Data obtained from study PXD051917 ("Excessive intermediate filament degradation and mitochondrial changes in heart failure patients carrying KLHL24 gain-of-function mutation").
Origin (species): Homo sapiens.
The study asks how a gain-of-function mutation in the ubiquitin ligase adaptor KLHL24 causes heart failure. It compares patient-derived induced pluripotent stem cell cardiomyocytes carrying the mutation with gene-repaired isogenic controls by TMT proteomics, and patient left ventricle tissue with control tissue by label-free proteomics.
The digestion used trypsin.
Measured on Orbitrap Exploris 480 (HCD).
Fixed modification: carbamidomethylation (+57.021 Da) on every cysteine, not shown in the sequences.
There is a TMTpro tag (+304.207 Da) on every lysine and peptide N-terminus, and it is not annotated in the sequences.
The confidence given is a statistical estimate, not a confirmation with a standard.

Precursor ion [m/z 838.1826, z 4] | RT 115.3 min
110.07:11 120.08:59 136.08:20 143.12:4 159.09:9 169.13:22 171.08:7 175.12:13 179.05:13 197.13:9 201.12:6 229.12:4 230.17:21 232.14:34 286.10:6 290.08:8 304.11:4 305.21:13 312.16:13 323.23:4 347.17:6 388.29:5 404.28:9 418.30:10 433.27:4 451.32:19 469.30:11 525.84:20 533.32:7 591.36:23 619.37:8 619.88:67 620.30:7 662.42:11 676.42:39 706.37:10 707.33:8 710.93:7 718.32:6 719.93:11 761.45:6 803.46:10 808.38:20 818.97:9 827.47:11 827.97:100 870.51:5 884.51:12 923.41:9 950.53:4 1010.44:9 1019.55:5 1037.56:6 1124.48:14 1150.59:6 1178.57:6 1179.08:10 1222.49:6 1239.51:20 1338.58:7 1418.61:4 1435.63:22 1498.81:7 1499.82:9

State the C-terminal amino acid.
R (arginine).

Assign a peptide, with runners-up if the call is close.
#1 KAELMGISTDIFPVDNSDTSSSVDGR	0.99

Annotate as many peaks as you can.
120.08 = imm F; 169.13 = internal PV-CO; 175.12 = y1; 197.13 = internal PV; 201.12 = internal IS; 229.12 = internal DI; 232.14 = y2; 286.10 = internal STD-H2O; 304.11 = internal STD; 305.21 = whole tag; 312.16 = internal PVD; 347.17 = y3; 469.30 = b3++; 525.84 = b4++; 591.36 = b5++; 619.88 = b6++; 620.30 = y6; 676.42 = b7++; 707.33 = y7; 710.93 = b8-H2O++; 718.32 = y14++; 719.93 = b8++; 761.45 = b9-H2O++; 808.38 = y8; 818.97 = b10-H2O++; 827.97 = b10++; 884.51 = b11++; 923.41 = y9; 1010.44 = y10; 1124.48 = y11; 1222.49 = y12-NH3; 1239.51 = y12; 1338.58 = y13; 1418.61 = y14-NH3; 1435.63 = y14

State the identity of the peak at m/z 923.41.
Peak at m/z 923.41, assigned y9: the last 9 residues (DTSSSVDGR), charge 1+.

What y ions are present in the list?
y1, y2, y3, y6, y7, y8, y9, y10, y11, y12, y13 and y14.